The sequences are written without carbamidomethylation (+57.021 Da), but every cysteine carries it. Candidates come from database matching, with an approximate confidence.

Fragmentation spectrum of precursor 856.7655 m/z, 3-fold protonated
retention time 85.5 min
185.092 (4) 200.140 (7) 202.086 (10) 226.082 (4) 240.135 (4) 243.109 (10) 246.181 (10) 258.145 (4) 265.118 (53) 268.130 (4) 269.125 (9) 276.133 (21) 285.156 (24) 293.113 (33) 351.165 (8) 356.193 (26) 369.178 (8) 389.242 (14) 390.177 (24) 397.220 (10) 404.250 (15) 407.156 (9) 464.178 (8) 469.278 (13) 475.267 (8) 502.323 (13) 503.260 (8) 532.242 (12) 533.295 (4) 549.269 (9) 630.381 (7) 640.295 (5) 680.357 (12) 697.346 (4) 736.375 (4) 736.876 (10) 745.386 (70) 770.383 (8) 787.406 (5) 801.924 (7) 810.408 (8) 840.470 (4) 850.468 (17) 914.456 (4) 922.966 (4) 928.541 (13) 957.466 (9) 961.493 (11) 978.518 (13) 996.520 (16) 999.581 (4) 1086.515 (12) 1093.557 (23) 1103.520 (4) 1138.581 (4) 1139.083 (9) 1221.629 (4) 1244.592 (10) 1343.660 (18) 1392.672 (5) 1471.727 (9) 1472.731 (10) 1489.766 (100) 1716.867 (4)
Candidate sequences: {"YENGLFQNIPGNKDQGLFESAVK": "99%"}
Theoretical neutral mass: 2567.2656 Da
Precursor mass error: +3.5 ppm
Bonds covered: 17 of 22
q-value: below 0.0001
From protein: Phosphoribosylformylglycinamidine synthase (IGS65_007835, A0AAX1K1G7)
Measured neutral mass: 2567.275 Da
Explained peaks: int. QN 243.109; y(2) 246.181; y(5)-H2O^2 258.145; a(2) 265.118; int. PGN 269.125; int. FQ 276.133; int. NGL 285.156; b(2) 293.113; int. QNI 356.193; int. FQN 390.177; y(7)^2 397.220; y(4) 404.250; b(3) 407.156; b(4) 464.178; int. LFQN 503.260; y(5) 533.295; y(6) 680.357; y(14)-H2O^2 736.375; y(14)-NH3^2 736.876; y(14)^2 745.386; y(15)^2 801.924; y(8) 850.468; y(17)-NH3^2 914.456; y(17)^2 922.966; y(9)-NH3 961.493; y(9) 978.518; y(18)^2 996.520; y(10) 1093.557; y(21)^2 1138.581; y(21)^2 isotope 1139.083; y(11) 1221.629; y(14)-H2O 1471.727; y(14)-NH3 1472.731; y(14) 1489.766; y(16) 1716.867

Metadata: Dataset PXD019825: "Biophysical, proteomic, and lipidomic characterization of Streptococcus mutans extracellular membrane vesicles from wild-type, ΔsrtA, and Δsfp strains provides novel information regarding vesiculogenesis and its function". Sample origin: Streptococcus mutans serotype C. Recorded for this sample: material: cytoplasmic membrane; medium: Terleckyj defined medium; genotype: srtA deletion. Digestion: trypsin. Acquired on Q Exactive HF.